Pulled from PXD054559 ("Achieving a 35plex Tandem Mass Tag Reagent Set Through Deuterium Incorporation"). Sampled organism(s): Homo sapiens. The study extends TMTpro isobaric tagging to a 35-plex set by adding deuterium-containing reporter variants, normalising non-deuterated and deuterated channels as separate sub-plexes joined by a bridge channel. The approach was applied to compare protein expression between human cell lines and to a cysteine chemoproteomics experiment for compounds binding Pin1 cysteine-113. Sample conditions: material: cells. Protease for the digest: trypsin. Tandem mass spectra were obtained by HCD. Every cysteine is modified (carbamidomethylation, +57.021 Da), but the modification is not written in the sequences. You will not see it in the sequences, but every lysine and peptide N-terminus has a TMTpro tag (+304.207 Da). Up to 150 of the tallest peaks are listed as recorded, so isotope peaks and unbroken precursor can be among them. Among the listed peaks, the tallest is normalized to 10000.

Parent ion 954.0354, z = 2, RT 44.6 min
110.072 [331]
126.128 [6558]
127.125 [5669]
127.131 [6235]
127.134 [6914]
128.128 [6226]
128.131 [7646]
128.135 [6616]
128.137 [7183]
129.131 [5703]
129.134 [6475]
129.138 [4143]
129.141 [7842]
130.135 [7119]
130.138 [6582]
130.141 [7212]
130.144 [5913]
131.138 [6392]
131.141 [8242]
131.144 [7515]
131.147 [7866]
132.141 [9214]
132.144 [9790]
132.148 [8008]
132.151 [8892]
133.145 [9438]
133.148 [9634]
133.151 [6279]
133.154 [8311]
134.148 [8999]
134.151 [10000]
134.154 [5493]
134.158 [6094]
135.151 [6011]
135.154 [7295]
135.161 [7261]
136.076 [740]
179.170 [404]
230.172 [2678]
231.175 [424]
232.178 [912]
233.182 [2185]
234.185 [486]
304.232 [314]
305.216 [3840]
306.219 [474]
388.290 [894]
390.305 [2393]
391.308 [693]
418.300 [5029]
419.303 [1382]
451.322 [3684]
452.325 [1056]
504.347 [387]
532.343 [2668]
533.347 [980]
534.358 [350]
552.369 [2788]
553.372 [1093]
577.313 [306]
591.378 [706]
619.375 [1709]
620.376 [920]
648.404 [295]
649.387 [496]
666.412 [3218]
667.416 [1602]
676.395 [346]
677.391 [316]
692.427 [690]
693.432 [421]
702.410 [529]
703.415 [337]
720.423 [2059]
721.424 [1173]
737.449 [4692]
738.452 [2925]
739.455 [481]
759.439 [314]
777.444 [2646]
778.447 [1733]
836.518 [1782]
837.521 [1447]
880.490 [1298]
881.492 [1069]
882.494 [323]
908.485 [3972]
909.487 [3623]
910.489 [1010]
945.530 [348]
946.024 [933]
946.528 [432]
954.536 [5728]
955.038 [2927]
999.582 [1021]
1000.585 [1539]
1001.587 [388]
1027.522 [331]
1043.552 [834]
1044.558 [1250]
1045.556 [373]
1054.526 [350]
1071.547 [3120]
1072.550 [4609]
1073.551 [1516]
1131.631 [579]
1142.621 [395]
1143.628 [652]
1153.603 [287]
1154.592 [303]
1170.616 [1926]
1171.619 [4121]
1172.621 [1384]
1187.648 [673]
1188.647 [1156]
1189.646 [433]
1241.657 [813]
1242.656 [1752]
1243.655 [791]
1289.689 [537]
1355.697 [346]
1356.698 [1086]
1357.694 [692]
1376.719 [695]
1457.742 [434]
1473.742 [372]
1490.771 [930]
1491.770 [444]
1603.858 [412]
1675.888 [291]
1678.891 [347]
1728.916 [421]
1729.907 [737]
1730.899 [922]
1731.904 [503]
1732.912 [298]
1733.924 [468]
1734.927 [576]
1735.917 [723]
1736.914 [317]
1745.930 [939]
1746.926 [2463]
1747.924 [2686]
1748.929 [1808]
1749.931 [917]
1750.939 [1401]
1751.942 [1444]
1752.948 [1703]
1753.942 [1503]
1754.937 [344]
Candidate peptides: {"LNSTGMYVANTK": "99%"}
Mods: only the fixed ones | Molecular formula: C71[13C]14H141N17[15N]4O25S | Theoretical neutral mass: 1906.0479 Da | Precursor error: +4.4 ppm | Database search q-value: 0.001 | Organism: Homo sapiens
Annotated peaks:
  126.128 reporter ion
  127.125 reporter ion
  127.131 reporter ion
  127.134 reporter ion
  128.128 reporter ion
  128.131 reporter ion
  128.135 reporter ion
  128.137 reporter ion
  129.131 reporter ion
  129.134 reporter ion
  129.138 reporter ion
  129.141 reporter ion
  130.135 reporter ion
  130.138 reporter ion
  130.141 reporter ion
  130.144 reporter ion
  131.138 reporter ion
  131.141 reporter ion
  131.144 reporter ion
  131.147 reporter ion
  132.141 reporter ion
  132.144 reporter ion
  132.148 reporter ion
  132.151 reporter ion
  133.145 reporter ion
  133.148 reporter ion
  133.151 reporter ion
  133.154 reporter ion
  134.148 reporter ion
  134.151 reporter ion
  134.154 reporter ion
  134.158 reporter ion
  135.151 reporter ion
  135.154 reporter ion
  135.161 reporter ion
  136.076 immonium Y
  305.216 whole tag
  306.219 whole tag isotope
  390.305 a1
  391.308 a1 isotope
  418.300 b1
  419.303 b1 isotope
  451.322 y1
  452.325 y1 isotope
  504.347 a2
  532.343 b2
  533.347 b2 isotope
  534.358 y2-H2O
  552.369 y2
  553.372 y2 isotope
  591.378 a3
  619.375 b3
  620.376 b3 isotope
  648.404 y3-H2O
  649.387 y3-NH3
  666.412 y3
  667.416 y3 isotope
  692.427 a4
  693.432 a4 isotope
  702.410 b4-H2O
  703.415 b4-H2O isotope
  720.423 b4
  721.424 b4 isotope
  737.449 y4
  738.452 y4 isotope
  739.455 y4 2nd isotope
  759.439 b5-H2O
  777.444 b5
  778.447 b5 isotope
  836.518 y5
  837.521 y5 isotope
  880.490 a6
  881.492 a6 isotope
  882.494 a6 2nd isotope
  908.485 b6
  909.487 b6 isotope
  910.489 b6 2nd isotope
  999.582 y6
  1043.552 a7
  1054.526 b7-NH3
  1071.547 b7
  1142.621 a8
  1170.616 b8
  1187.648 y8
  1241.657 b9
  1355.697 b10